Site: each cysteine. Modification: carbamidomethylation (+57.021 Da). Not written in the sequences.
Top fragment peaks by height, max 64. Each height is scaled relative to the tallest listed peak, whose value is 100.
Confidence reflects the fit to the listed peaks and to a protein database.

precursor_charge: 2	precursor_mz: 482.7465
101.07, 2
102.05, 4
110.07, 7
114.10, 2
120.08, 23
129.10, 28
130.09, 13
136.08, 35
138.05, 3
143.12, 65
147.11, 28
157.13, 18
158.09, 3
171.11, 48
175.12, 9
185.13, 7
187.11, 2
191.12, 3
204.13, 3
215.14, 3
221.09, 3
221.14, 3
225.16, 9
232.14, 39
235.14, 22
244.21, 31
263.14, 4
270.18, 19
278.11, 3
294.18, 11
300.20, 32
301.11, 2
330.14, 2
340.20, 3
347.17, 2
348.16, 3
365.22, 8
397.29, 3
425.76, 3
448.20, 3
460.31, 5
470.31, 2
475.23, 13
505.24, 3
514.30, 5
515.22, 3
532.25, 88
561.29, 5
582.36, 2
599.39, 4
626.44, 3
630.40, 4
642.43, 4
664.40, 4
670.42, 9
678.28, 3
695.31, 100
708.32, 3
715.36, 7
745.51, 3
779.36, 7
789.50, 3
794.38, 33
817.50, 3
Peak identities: y1 +R (175.12), y2 +G (232.14), y3 +D (347.17), y5 +GA (475.23), y6 +G (532.25), y7 +Y (695.31), y7^2+ (348.16), y8 +V (794.38), b2 +GI (171.11), b3 +V (270.18), y1-NH3 (158.09), y3-NH3 (330.14), y6-NH3 (515.22), y7-NH3 (678.28), a2 (143.12), YG internal (221.09), VY-CO internal (235.14), VY internal (263.14), YGG internal (278.11), GGAD internal (301.11), Y immonium (136.08)
Top hit: GIVYGGADGR [high]
Modified residues: none
Chemical formula: C41H65N13O14
Calculated monoisotopic mass: 963.4774 Da
Share of listed intensity explained: 60%
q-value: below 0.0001
Protein match: WD domain containing protein (EHI_118780, C4LYM6)
Organism: Entamoeba histolytica
Observed mass: 963.478 Da

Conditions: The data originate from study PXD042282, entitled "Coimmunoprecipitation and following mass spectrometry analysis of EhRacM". Biological source: Entamoeba histolytica HM-1:IMSS. Sample details: strain: HM-1:IMSS; material: trophozoites; genotype: HA-EhRacM overexpression; treatment: DSP crosslinking; medium: BIS medium; extract: anti-HA co-immunoprecipitation eluate. enzyme=trypsin. Instrument used: Orbitrap Fusion Lumos.